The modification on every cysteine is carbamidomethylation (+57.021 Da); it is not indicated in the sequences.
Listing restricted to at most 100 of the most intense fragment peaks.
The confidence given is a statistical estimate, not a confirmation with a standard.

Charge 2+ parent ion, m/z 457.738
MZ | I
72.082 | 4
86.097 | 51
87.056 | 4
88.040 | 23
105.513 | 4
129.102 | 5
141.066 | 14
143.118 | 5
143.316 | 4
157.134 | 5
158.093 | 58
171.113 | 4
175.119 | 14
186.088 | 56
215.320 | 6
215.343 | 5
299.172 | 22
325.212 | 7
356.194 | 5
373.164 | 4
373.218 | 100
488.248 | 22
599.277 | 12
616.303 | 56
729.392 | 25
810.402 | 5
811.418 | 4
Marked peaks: 86.097 = imm(L/I); 87.056 = a1; 88.040 = imm(D); 158.093 = a2; 175.119 = y1; 186.088 = b2; 299.172 = b3; 356.194 = y3-NH3; 373.218 = y3; 488.248 = y4; 599.277 = y5-NH3; 616.303 = y5; 729.392 = y6
Candidate sequences:
* NAIQDPTR (99%)
Molecular formula: C37H63N13O14 | Matched intensity: 86% | Backbone bonds with an ion: 5 of 7 | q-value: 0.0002 | Precursor neutral mass: 913.461 Da

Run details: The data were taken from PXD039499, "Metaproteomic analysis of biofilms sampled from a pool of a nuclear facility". The sample: organism: biofilm bacterial community (Sphingomonas, Caulobacter, Acidovorax); material: biofilm scraped from pool wall; setting: storage pool for radioactive materials in a nuclear facility. The protease here was trypsin. The instrument used was Q Exactive HF.